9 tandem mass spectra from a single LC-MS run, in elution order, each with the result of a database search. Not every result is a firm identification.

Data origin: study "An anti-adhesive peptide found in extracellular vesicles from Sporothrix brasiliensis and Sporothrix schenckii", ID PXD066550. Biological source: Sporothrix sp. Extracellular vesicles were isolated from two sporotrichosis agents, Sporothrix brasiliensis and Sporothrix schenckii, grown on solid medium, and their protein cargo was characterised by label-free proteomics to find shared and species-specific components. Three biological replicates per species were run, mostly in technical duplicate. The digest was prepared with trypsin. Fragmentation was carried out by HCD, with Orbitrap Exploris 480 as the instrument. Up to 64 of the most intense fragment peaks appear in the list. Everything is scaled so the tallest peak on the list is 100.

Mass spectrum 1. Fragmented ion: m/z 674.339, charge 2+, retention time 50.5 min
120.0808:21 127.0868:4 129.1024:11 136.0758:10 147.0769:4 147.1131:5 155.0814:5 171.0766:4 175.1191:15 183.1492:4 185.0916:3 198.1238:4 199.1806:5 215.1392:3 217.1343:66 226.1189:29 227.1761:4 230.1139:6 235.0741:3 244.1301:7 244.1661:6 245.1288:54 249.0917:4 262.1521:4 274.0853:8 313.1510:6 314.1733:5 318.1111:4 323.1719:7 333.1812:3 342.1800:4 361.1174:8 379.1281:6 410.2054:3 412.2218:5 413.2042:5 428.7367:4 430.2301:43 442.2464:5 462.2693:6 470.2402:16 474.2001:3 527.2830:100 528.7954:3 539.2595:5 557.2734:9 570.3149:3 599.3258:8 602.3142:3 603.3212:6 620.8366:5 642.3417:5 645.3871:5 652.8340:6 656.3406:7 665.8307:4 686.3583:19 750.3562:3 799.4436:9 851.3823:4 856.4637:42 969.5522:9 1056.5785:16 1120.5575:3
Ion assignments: 245.1288 (y2-NH3) | 856.4637 (y8) | 686.3583 (y6) | 1056.5785 (y10) | 175.1191 (y1) | 799.4436 (y7) | 969.5522 (y9) | 599.3258 (y5) | 361.1174 (b3-H2O) | 274.0853 (b2-H2O) | 462.2693 (y4) | 379.1281 (b3) | 642.3417 (parent-CH4SO^2+) | 665.8307 (parent-NH3^2+) | 262.1521 (y2) | 428.7367 (y8^2+) | 474.2001 (b4-H2O) | 602.3142 (y11^2+) | 528.7954 (y10^2+) | 570.3149 (y11-CH4SO^2+)
ID: [+43.0058]-TM[+15.9949]SLGLSHSLSR 0.90
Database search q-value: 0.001
Precursor neutral mass: 1346.663 Da

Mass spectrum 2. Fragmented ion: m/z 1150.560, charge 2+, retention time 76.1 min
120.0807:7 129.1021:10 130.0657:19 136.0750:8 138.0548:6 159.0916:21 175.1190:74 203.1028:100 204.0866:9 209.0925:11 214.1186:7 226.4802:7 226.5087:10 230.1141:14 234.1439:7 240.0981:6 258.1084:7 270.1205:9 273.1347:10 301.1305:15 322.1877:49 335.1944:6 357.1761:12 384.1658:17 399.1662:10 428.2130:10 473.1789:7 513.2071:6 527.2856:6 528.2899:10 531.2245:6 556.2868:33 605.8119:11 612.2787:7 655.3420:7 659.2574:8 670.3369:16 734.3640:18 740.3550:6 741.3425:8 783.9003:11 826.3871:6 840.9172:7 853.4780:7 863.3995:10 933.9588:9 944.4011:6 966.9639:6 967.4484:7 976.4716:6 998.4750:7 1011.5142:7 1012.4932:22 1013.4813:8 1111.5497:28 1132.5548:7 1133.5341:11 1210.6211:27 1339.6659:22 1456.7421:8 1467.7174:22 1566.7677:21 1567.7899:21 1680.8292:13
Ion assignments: 203.1028 (y2) | 556.2868 (b5) | 1111.5497 (b11) | 1210.6211 (b12) | 1012.4932 (b10) | 1339.6659 (b13) | 1467.7174 (b14) | 159.0916 (immonium W) | 1566.7677 (b15) | 734.3640 (b14^2+) | 670.3369 (b13^2+) | 301.1305 (internal-NW) | 230.1141 (internal-EQ-CO) | 1680.8292 (b16) | 357.1761 (internal-VEQ) | 605.8119 (b12^2+) | 783.9003 (b15^2+) | 528.2899 (a5) | 273.1347 (internal-NW-CO) | 933.9588 (b17^2+) | 120.0807 (immonium F) | 214.1186 (internal-VN) | 258.1084 (internal-EQ) | 840.9172 (b16^2+) | 240.0981 (internal-EQ-H2O)
ID: IGFTHPSSGQVVEQVNWTEPS via the M+1 peak 0.99
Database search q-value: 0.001
Protein: AP-1 complex subunit gamma (APL4, A0ABP0AYL7)
Protein positions: 837-857
Precursor neutral mass: 2299.105 Da (M+1 peak)

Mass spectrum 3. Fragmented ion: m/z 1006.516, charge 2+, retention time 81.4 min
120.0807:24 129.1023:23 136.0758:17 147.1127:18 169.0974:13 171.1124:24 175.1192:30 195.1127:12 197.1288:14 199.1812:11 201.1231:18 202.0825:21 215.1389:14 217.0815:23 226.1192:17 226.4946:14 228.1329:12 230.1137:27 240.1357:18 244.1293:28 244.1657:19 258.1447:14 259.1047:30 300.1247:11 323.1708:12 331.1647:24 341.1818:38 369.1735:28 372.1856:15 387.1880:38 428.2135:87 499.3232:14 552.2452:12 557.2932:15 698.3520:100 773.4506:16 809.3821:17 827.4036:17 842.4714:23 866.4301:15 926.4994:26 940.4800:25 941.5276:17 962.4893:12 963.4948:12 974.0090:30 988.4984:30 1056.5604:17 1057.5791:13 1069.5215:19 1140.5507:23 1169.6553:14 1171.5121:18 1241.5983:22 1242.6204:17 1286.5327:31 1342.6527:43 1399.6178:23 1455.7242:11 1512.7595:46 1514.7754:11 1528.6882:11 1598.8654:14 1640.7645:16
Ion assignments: 698.3520 (y6) | 940.4800 (y8) | 171.1124 (b2) | 129.1023 (y1-H2O) | 1140.5507 (y10) | 1069.5215 (y9) | 147.1127 (y1) | 136.0758 (immonium Y) | 809.3821 (y7-H2O) | 827.4036 (y7)
ID: VAAEVGITEAELEPYGAYK via the M+2 peak 0.90
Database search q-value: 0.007
Protein: Tetrahydrofolate synthase (ADE3, A0ABP0C6G8)
Protein positions: 329-347
Precursor neutral mass: 2011.017 Da (M+2 peak)

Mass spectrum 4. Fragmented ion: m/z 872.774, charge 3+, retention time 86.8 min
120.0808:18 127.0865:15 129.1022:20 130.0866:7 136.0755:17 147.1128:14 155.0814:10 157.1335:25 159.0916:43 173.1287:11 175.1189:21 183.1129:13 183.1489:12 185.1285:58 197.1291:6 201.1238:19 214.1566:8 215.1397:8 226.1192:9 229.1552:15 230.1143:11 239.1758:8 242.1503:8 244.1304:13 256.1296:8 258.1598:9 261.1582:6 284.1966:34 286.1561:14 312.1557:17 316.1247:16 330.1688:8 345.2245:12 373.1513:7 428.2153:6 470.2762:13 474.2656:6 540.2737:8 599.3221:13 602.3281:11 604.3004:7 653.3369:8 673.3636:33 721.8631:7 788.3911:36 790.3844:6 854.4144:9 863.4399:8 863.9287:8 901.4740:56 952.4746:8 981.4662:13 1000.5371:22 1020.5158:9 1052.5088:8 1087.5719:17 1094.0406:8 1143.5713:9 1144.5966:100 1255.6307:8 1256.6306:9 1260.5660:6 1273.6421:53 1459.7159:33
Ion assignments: 129.1022 (y1-H2O) | 201.1238 (b2) | 120.0808 (immonium F) | 312.1557 (b3-H2O) | 136.0755 (immonium Y) | 147.1128 (y1) | 183.1129 (b2-H2O) | 173.1287 (a2) | 1020.5158 (y18^2+) | 1143.5713 (y20^2+) | 330.1688 (b3) | 1094.0406 (y19^2+) | 952.4746 (y8) | 540.2737 (y4) | 130.0866 (y1-NH3)
ID: LSEVFSTITGHNTYLNGQLETYK via the M+1 peak 0.90
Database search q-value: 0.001
Protein: RasGAP protein (gap1, A0ABP0BPC3)
Protein positions: 606-628
Precursor neutral mass: 2615.300 Da (M+1 peak)

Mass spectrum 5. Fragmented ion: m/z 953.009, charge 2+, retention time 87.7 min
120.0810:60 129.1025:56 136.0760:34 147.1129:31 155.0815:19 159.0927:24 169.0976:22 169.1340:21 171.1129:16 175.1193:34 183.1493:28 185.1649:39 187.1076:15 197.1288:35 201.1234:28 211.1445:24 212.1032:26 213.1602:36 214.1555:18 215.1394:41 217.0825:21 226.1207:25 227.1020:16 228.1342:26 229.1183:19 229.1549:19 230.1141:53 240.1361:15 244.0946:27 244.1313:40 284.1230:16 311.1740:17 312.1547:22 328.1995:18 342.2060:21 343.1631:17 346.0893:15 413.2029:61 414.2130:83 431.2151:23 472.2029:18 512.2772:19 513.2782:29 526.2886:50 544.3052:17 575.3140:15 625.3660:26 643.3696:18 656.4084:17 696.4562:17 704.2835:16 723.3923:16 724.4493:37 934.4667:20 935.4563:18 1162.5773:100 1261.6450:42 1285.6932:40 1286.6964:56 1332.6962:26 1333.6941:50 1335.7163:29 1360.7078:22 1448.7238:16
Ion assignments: 1162.5773 (y11) | 413.2029 (b4-H2O) | 129.1025 (y1-H2O) | 526.2886 (b5-H2O) | 1261.6450 (y12) | 136.0760 (immonium Y) | 147.1129 (y1) | 201.1234 (y2-NH3) | 431.2151 (b4) | 312.1547 (b3-H2O) | 1360.7078 (y13) | 217.0825 (b2) | 643.3696 (b6) | 311.1740 (internal-VPN) | 544.3052 (b5)
ID: DTITLVVPNDYVDVAAAK via the M+1 peak 0.90
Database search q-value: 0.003
Precursor neutral mass: 1904.003 Da (M+1 peak)

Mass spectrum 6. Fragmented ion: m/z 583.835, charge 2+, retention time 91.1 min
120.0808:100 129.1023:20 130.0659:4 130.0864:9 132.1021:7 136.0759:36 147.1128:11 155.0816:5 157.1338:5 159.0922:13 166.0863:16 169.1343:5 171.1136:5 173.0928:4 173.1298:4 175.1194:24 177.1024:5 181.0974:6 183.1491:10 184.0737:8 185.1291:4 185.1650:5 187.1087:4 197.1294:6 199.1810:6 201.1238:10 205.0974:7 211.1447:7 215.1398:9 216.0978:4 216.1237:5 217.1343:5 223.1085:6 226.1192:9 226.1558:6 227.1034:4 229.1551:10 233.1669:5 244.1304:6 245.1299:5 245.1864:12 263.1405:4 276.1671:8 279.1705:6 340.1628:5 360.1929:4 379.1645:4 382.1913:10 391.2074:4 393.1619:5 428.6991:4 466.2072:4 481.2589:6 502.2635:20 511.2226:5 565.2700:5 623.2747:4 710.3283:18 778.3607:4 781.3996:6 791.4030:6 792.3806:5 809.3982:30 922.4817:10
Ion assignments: 809.3982 (b7) | 710.3283 (b6) | 245.1864 (y2) | 922.4817 (b8) | 382.1913 (b3) | 132.1021 (y1) | 781.3996 (a7) | 481.2589 (b4) | 217.1343 (a2) | 245.1299 (b2)
ID: MLHVNDVILL 0.99
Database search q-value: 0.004
Protein: Chromatin structure remodeling complex protein sfh1 (SFH1, A0ABP0CHG5)
Protein positions: 593-602
Precursor neutral mass: 1165.655 Da
Peptide ends: one end was not made by the enzyme

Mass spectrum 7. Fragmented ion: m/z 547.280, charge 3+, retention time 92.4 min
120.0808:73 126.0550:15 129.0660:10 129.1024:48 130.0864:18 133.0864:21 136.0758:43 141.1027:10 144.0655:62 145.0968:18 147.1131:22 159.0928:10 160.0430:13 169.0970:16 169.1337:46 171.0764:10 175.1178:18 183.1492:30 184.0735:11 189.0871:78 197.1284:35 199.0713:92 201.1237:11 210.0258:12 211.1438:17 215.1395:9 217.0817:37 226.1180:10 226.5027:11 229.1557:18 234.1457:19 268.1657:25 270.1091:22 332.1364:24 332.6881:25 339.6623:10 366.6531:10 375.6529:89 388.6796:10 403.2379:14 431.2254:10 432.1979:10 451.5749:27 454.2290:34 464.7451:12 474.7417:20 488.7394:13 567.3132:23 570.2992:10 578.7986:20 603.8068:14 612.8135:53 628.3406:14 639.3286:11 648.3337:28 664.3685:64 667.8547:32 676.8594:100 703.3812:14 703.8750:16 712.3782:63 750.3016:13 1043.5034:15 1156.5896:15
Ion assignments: 676.8594 (y12^2+) | 199.0713 (b2-H2O) | 189.0871 (a2) | 664.3685 (y6) | 712.3782 (y13^2+) | 129.1024 (y1-H2O) | 169.1337 (internal-PV-CO) | 136.0758 (immonium Y) | 217.0817 (b2) | 197.1284 (internal-PV) | 454.2290 (y4) | 667.8547 (y12-H2O^2+) | 183.1492 (internal-LP-CO) | 451.5749 (y12^3+) | 332.6881 (y6^2+) | 268.1657 (internal-APV) | 567.3132 (y5) | 270.1091 (b3-H2O) | 147.1131 (y1) | 578.7986 (y10^2+) | 234.1457 (y2) | 130.0864 (y1-NH3) | 211.1438 (internal-LP) | 703.8750 (y13-NH3^2+) | 169.0970 (internal-AP) | 1156.5896 (y10) | 1043.5034 (y9) | 703.3812 (y13-H2O^2+) | 628.3406 (y11^2+) | 750.3016 (b7) | 431.2254 (internal-PLGY) | 141.1027 (internal-AP-CO)
ID: DTAPVIDLLPLGYSK + a calcium ion in place of two protons (+37.947 Da) (site open) 0.90
Precursor neutral mass: 1638.818 Da

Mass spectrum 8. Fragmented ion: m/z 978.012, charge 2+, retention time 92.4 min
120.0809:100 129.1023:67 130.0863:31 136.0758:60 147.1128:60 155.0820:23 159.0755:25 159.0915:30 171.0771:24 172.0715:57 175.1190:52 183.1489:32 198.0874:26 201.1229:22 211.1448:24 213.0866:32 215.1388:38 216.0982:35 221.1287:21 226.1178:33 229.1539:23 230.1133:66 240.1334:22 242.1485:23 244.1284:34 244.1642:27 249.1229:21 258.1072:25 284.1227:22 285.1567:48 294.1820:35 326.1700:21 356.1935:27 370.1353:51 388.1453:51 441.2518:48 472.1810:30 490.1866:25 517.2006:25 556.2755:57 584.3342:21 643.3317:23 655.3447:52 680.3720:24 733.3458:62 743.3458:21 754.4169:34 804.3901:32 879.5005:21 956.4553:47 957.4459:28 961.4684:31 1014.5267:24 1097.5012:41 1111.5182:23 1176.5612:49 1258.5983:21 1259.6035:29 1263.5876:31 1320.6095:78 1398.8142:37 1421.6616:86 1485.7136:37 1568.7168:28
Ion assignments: 120.0809 (immonium F) | 129.1023 (y1-H2O) | 230.1133 (b3) | 136.0758 (immonium Y) | 147.1128 (y1) | 556.2755 (y11^2+) | 216.0982 (internal-GTG) | 130.0863 (y1-NH3) | 1259.6035 (y12 M+1) | 198.0874 (internal-GTG-H2O) | 159.0755 (b2) | 680.3720 (y6) | 242.1485 (internal-GAL) | 1111.5182 (y11) | 1258.5983 (y12) | 584.3342 (b7)
ID: TGALLGAIFGTGTN[+0.9840]GAYIEK 0.60
Precursor neutral mass: 1954.009 Da

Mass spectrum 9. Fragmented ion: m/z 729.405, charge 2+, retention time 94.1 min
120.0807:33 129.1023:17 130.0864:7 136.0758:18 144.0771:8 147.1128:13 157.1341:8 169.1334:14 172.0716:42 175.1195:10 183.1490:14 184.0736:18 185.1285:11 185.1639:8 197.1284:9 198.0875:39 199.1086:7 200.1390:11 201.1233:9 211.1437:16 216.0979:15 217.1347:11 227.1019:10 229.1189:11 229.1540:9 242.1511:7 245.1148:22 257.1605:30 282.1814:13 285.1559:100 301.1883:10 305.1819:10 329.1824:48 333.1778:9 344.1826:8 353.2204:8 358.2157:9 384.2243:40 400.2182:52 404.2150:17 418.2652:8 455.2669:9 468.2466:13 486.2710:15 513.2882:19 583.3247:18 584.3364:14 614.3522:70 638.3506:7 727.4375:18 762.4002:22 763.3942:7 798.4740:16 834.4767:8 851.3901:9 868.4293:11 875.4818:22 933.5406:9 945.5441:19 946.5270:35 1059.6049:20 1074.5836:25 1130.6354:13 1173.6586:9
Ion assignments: 285.1559 (b3) | 614.3522 (y6) | 172.0716 (b2) | 384.2243 (b4) | 120.0807 (immonium F) | 257.1605 (a3) | 1074.5836 (y10) | 245.1148 (y2-NH3) | 945.5441 (y9) | 727.4375 (y7) | 129.1023 (y1-H2O) | 404.2150 (y4) | 798.4740 (y8) | 211.1437 (internal-LP) | 183.1490 (internal-LP-CO) | 468.2466 (internal-PLAAD) | 147.1128 (y1) | 282.1814 (internal-ALP) | 229.1189 (internal-VE) | 185.1285 (internal-AL) | 1173.6586 (y11) | 333.1778 (y3) | 201.1233 (internal-VE-CO) | 353.2204 (internal-PLAA) | 144.0771 (a2) | 157.1341 (internal-AL-CO) | 130.0864 (y1-NH3)
ID: [+43.0058]-GALVEFALPLAADK 0.90
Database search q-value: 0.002
Protein: SnoRNA-binding protein (NHP2, A0ABP0AQ28)
Protein positions: 116-129
Precursor neutral mass: 1456.795 Da